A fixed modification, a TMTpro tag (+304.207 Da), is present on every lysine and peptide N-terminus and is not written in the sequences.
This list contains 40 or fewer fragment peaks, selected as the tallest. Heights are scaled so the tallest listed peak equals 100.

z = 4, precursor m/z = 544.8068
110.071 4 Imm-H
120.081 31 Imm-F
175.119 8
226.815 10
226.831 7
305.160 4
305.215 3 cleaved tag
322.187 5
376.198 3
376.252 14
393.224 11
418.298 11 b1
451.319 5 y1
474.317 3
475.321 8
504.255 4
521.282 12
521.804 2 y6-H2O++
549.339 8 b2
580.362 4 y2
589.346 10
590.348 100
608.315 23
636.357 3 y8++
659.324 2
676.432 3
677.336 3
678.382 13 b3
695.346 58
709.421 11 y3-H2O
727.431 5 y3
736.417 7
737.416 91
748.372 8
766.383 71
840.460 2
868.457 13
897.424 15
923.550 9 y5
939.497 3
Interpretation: IMEINPNHPVFEK [99%]
Mods: only the fixed ones | Elemental formula: C87[13C]14H160N20[15N]4O26S | Theoretical neutral mass: 2175.2007 Da | Precursor error: -1.2 ppm | Share of listed intensity explained: 18% | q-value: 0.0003 | From protein: Chaperone protein HtpG (htpG, P61184) | Position in protein: 562-574 | Species: Bdellovibrio bacteriovorus | Order not shown by the fragments: I4-N5, P6-H8, P9-V10
Apparently also in the isolation window: AVDFMASSQAFR, 3+, precursor 545.28. Ions: y1 175.119, y2 322.187, y3 393.224, b2 475.321, y4 521.282, b3 590.348, y5 608.315, y6 695.346, b4 737.416, y7 766.383, b5 868.457, y8 897.424, b6 939.497

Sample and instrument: The sample is from Bdellovibrio bacteriovorus HD100. Experimental condition: strain: HD100 and K-12 MG1655; material: cell pellet; genotype: wild type; medium: Ca/HEPES buffer. For digestion, trypsin was used. Acquisition instrument: Orbitrap Fusion Lumos.